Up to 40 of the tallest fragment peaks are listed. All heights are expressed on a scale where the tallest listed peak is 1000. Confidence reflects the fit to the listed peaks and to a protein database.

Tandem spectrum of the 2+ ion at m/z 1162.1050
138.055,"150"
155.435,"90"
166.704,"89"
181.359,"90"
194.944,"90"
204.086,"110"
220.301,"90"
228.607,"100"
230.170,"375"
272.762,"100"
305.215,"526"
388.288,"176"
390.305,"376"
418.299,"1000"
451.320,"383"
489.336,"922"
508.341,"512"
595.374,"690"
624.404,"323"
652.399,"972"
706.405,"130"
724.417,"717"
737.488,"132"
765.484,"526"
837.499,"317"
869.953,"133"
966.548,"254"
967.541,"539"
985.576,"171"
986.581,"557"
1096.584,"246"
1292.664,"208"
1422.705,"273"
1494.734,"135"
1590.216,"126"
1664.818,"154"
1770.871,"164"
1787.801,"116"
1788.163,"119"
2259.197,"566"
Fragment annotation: 451.32 [y_1]; 508.34 [y_2]; 595.37 [y_3]; 724.42 [y_4]; 837.50 [y_5]; 966.55 [y_6]; 418.30 [b_1]; 489.34 [b_2]; 652.40 [b_3]; 765.48 [b_4]; 967.54 [b_6]; 1096.58 [b_7]; 706.41 [y_4-H2O]; 1292.66 [y_9-CH4SO]; 1494.73 [y_11-CH4SO]; 1770.87 [y_13-CH4SO]; 1422.71 [b_10-CH4SO]; 390.31 [a_1]; 624.40 [a_3]; 737.49 [a_4]; 305.22 [tag ion]
Interpretation: (tmtpro)-LAYLSDEM(ox)NEIESGK(tmtpro), probability 99%
Elemental formula: C88[13C]14H165N19[15N]4O35S; Error: +1.9 ppm; Share of listed intensity explained: 73%; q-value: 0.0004; Protein's organism: Mus musculus; Measured neutral mass: 2322.195 Da

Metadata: Organism of origin: Mus musculus. Conditions of this sample: strain: C57BL/6J; genotype: wild type; mixed in run: ages 6, 15, 24 and 30 months. For digestion, trypsin was used. The mass spectrometer used for acquisition was Orbitrap Fusion Lumos.